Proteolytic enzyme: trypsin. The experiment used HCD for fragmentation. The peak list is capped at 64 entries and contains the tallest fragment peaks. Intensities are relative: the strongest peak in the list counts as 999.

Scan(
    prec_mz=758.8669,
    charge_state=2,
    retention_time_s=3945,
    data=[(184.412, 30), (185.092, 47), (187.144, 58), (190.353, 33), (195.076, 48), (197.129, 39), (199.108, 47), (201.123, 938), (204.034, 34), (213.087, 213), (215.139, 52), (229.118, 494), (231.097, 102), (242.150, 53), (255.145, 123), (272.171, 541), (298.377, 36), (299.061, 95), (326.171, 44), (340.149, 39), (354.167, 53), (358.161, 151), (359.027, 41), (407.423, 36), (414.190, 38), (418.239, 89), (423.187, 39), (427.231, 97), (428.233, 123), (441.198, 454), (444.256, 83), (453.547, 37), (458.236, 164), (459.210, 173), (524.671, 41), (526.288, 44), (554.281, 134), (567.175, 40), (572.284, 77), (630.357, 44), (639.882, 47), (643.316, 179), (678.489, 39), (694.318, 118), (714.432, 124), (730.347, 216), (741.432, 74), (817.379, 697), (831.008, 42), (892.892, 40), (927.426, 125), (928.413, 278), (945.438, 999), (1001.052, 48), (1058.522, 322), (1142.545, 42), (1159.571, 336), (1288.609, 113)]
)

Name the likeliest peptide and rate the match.
DIETIQSSANGEPR
Estimated confidence: almost certain, 99%

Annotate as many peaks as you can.
272.171,y2 +PR
458.236,y4 +GE
643.316,y6 +AN
730.347,y7 +S
817.379,y8 +S
1058.522,y10 +IQ
1159.571,y11 +T
1288.609,y12 +E
229.118,b2 +DI
358.161,b3 +E
459.210,b4 +T
255.145,y2-NH3
1142.545,y11-NH3
340.149,b3-H2O
441.198,b4-H2O
554.281,b5-H2O
201.123,a2
187.144,internal TI-CO
197.129,internal TI-H2O
213.087,internal ET-H2O
215.139,internal TI
231.097,internal ET
242.150,internal IQ

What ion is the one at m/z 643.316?
The peak at m/z 643.316 belongs to y6, i.e. the last 6 residues (ANGEPR), charge 1+.

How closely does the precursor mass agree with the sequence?
The mass error is +1.8 ppm, as the calculated m/z is 758.8655.

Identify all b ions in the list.
b2, b3 and b4.

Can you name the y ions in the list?
y2, y4, y6, y7, y8, y10, y11 and y12.